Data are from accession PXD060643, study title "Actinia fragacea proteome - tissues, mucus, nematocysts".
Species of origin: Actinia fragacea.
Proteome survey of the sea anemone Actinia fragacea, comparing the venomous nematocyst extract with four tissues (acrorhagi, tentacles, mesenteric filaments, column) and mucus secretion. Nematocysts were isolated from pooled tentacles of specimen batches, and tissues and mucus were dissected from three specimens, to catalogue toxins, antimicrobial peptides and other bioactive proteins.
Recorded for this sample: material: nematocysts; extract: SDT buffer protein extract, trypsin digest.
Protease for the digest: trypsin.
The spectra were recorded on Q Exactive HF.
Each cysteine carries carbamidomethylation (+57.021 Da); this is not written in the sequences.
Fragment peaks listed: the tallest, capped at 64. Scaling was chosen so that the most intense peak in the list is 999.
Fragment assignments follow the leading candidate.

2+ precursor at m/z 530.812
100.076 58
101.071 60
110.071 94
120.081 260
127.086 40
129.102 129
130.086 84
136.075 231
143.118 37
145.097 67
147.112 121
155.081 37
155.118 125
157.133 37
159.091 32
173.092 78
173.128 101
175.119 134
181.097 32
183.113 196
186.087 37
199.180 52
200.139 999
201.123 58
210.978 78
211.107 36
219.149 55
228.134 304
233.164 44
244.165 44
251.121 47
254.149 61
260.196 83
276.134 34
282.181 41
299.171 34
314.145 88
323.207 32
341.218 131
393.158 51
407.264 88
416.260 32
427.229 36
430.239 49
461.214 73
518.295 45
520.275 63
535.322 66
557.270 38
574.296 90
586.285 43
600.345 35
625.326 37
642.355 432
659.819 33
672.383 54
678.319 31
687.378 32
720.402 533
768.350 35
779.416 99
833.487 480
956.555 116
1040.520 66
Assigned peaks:
147.112,y1 +K
260.196,y2 +L
407.264,y3 +F
535.322,y4 +Q
720.402,y6 +GQ
833.487,y7 +L
228.134,b2 +NL
341.218,b3 +L
129.102,y1-H2O
130.086,y1-NH3
518.295,y4-NH3
211.107,b2-NH3
323.207,b3-H2O
200.139,a2
186.087,int GQ
276.134,int QF
299.171,int LGQ
314.145,int GQQ
427.229,int LGQQ
461.214,int GQQF
101.071,immonium Q
120.081,immonium F
Peptide matches: {"NLLGQQFLK": "very strong"}
Elemental formula: C49H81N13O13
Monoisotopic mass: 1059.6077 Da
Backbone bonds with an ion: 6 of 8
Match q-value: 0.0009
Source protein: Testin-like isoform X1 (LOC116301239, A0A6P8IH80)
Location: 366-374
Order taken from the database: N1-L2, G4-Q5